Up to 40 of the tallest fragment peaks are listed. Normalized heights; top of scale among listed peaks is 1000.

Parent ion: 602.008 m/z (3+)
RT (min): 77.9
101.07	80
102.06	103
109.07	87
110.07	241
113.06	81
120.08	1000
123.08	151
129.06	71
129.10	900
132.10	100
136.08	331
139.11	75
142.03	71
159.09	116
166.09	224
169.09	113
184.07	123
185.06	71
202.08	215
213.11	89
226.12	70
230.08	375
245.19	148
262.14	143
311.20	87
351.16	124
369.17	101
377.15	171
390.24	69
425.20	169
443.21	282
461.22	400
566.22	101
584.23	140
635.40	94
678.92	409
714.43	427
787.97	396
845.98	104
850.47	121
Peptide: NDFASAVRILEVVKDK
Est. probability: 0.90
Competing matches: -
Formula: C80H134N22O25
Calculated mass: 1802.9890 Da
Matched intensity: 53%
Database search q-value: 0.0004
Species: Mus musculus
Neutral mass: 1803.002 Da
Stretches of unproven order: N1-D2, A6-V13, D15-K16
Assignments: 262.14 is y2; 390.24 is y3; 635.40 is y11^2+; 678.92 is y12^2+; 714.43 is y13^2+; 787.97 is y14^2+; 230.08 is b2; 377.15 is b3; 129.10 is y1-H2O; 202.08 is a2; 102.06 is immonium E; 120.08 is immonium F

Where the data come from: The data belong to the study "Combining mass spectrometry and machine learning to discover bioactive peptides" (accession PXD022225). The sample comes from Mus musculus. The sample: material: brain; strain: C57BL/KS; genotype: Lepr db/+; health: lean control; time: age 15 weeks. No protease digestion was performed before the peptides were measured. MS/MS fragmentation: HCD.